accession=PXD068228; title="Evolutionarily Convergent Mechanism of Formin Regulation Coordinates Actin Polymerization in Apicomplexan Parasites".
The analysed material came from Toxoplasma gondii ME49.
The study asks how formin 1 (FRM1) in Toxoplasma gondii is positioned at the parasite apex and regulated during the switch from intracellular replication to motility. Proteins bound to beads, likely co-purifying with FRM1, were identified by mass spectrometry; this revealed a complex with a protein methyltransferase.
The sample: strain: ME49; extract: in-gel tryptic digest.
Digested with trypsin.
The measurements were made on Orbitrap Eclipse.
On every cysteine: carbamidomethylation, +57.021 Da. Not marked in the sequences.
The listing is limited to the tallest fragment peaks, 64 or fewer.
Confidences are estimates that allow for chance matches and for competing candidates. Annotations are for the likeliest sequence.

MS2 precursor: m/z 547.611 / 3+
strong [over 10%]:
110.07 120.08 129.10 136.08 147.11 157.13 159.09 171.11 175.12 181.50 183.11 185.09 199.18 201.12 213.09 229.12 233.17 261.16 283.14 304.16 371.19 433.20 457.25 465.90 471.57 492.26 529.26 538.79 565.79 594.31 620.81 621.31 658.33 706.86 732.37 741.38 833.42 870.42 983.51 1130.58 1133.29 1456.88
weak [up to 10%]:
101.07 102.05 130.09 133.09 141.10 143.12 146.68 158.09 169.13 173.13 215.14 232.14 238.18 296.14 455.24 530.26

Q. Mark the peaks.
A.
- y1 +R, 175.12
- y2 +G, 232.14
- y4 +PQ, 457.25
- y5 +H, 594.31
- y6 +F, 741.38
- y6^2, 371.19
- y7 +E, 870.42
- y8 +L, 983.51
- y8^2, 492.26
- y9 +F, 1130.58
- y9^2, 565.79
- y12^2 +PGQ, 706.86
- y12^3, 471.57
- b2 +ID, 229.12
- y1-NH3, 158.09
- y10-H2O^2, 620.81
- y10-NH3^2, 621.31
- a2, 201.12
- internal-DP-CO, 185.09
- internal-DP, 213.09
- internal-FL-CO, 233.17
- internal-FL, 261.16
- internal-PGQ, 283.14
- immonium Q, 101.07
- immonium E, 102.05
- immonium H, 110.07
- immonium F, 120.08

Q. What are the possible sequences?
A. IDPGQFLEFHPQGR 99%